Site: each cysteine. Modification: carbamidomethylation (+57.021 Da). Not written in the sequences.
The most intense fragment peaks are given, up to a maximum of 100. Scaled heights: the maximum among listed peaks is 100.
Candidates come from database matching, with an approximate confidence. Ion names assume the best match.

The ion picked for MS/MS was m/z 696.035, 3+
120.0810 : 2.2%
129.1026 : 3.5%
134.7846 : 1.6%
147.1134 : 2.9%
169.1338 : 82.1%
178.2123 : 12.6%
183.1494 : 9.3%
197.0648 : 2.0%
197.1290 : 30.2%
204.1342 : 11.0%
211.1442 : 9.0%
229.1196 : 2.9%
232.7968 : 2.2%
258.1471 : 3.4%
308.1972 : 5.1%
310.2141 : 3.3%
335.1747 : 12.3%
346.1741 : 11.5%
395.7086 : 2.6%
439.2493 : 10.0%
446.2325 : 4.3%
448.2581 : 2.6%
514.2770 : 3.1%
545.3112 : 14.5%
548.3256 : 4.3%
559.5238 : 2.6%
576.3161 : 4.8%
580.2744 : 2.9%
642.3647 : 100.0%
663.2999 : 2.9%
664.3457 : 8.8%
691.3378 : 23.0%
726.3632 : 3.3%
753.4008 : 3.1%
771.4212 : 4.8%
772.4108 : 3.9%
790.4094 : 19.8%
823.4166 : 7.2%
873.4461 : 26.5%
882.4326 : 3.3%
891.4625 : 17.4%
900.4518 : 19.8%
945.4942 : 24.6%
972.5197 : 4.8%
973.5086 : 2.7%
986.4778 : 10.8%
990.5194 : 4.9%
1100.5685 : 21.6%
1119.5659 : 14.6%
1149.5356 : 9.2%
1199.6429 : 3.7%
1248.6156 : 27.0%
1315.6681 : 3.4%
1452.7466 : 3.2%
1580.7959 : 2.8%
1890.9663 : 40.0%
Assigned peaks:
129.1026	y(1)-H2O
147.1134	y(1)
169.1338	a(2)
183.1494	internal PI-CO
197.1290	b(2)
204.1342	y(2)
211.1442	internal PI
229.1196	internal VE
308.1972	internal PPL
310.2141	internal VPI
335.1747	y(3)
448.2581	y(4)
545.3112	y(5)
576.3161	internal PIVEH
642.3647	y(6)
691.3378	internal PIVEHD
726.3632	y(13) 2+
753.4008	y(7)-H2O
882.4326	y(8)-H2O
900.4518	y(8)
945.4942	y(17) 2+
1100.5685	y(10)
1199.6429	y(11)
Peptide: PVPIVEHDVTVEEPPLMGK
Reliability: very strong, 98%
Modifications: none | Calculated mass: 2085.0816 Da | Share of listed intensity explained: 59% | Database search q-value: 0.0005 | Source protein: Serine palmitoyltransferase 1 (LOC113498039, A0A7E5VZE6) | Residues: 51-69 | Species: Trichoplusia ni

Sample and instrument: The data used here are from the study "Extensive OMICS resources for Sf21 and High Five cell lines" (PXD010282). Species in the dataset: Spodoptera frugiperda and Trichoplusia ni. Conditions of this sample: strain: High Five; material: cells; extract: tryptic peptides, high pH reversed-phase prefractionated; method: MaxQuant Andromeda peak list, HCD FTMS. Enzyme used for proteolysis: trypsin. The peak lists were processed by MaxQuant, which moves fragments of known charge to their 1+ m/z.